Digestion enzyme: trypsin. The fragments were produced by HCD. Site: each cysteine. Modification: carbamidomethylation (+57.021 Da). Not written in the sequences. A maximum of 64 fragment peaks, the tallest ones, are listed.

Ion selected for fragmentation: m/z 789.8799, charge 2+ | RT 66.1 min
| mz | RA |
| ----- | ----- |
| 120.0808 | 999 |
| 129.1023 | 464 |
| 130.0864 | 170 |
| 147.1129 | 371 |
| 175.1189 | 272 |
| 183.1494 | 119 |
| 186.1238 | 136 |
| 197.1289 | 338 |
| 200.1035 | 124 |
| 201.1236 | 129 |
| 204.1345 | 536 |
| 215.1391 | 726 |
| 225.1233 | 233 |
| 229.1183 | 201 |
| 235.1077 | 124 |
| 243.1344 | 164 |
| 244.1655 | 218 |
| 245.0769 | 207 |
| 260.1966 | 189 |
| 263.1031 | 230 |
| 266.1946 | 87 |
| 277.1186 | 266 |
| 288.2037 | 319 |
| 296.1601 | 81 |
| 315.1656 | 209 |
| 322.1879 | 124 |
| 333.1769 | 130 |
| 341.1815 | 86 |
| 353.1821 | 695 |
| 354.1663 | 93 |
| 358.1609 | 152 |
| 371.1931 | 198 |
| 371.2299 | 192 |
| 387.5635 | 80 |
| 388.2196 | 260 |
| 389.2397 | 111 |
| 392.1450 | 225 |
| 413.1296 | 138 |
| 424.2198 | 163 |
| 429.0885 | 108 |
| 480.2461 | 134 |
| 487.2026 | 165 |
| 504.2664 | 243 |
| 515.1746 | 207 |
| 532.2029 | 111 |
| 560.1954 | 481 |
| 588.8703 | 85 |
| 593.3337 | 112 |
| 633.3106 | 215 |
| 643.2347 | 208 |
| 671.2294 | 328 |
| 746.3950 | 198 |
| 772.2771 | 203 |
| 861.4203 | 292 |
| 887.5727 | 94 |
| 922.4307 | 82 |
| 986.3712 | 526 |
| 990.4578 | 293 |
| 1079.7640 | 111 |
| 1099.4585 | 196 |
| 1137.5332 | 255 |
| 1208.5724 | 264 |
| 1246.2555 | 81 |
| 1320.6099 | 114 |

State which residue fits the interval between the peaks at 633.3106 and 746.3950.
Gap 113.0844: leucine or isoleucine (L/I), residue mass 113.0841.

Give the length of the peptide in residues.
Peptide length = 13 residues.

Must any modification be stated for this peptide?
The answer is yes: deamidation on N7.

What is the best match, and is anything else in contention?
#1 ELQAFEN(deam)IEDEIK 99%

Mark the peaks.
* 120.0808 = imm F
* 215.1391 = a2
* 353.1821 = b3-H2O
* 129.1023 = y1-H2O
* 147.1129 = y1
* 990.4578 = y8
* 861.4203 = y7
* 277.1186 = internal FE
* 1208.5724 = y10
* 1137.5332 = y9
* 504.2664 = y4
* 225.1233 = b2-H2O
* 392.1450 = internal FEN(deam)
* 633.3106 = y5
* 245.0769 = internal EN(deam)
* 229.1183 = internal N(deam)I
* 371.1931 = b3
* 746.3950 = y6
* 371.2299 = y3-H2O
* 260.1966 = y2
* 130.0864 = y1-NH3
* 487.2026 = internal EN(deam)IE
* 243.1344 = b2
* 424.2198 = b4-H2O
* 358.1609 = internal EN(deam)I
* 201.1236 = internal N(deam)I-CO
* 200.1035 = internal QA
* 389.2397 = y3
* 354.1663 = b3-NH3

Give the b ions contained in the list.
b2 and b3.